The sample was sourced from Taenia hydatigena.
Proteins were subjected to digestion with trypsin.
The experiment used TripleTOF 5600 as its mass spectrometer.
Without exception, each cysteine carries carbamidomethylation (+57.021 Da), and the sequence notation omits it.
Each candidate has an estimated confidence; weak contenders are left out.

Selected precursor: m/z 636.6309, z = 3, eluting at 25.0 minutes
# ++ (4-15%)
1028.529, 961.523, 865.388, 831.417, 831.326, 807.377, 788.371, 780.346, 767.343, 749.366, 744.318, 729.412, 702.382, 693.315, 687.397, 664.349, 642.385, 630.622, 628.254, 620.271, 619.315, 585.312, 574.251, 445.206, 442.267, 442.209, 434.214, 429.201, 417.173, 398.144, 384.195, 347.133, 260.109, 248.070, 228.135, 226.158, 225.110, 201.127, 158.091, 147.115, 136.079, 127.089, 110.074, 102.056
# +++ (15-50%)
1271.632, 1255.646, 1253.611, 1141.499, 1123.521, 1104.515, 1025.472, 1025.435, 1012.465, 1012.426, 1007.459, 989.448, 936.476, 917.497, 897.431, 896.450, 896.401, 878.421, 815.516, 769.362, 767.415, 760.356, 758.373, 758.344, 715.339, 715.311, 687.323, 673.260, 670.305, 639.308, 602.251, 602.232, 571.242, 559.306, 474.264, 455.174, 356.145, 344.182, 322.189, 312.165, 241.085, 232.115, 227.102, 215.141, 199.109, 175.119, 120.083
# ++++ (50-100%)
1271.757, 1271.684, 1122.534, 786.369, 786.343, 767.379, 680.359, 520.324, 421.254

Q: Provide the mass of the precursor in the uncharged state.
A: A neutral mass of 1906.871 Da follows from (m/z − 1.00728) × 3.

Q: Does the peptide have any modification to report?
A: The answer is no.

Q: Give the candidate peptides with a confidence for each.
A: FGMHEIAPEESCVVFR
Match probability: 0.99
Close rivals: none in contention

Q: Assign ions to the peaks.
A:
| m/z | ion |
|---|---|
| 175.119 | y1 |
| 322.189 | y2 |
| 421.254 | y3 |
| 520.324 | y4 |
| 680.359 | y5 |
| 767.379 | y6 |
| 384.195 | y6++ |
| 1025.472 | y8 |
| 1122.534 | y9 |
| 602.232 | b5 |
| 715.311 | b6 |
| 786.369 | b7 |
| 442.209 | b8++ |
| 1012.465 | b9 |
| 1141.499 | b10 |
| 571.242 | b10++ |
| 744.318 | b13++ |
| 158.091 | y1-NH3 |
| 749.366 | y6-H2O |
| 878.421 | y7-H2O |
| 1007.459 | y8-H2O |
| 1104.515 | y9-H2O |
| 865.388 | b8-H2O |
| 687.323 | a6 |
| 630.622 | prec-H2O+++ |
| 356.145 | int PEE |
| 455.174 | int GMHE |
| 102.056 | imm. E |
| 110.074 | imm. H |
| 120.083 | imm. F |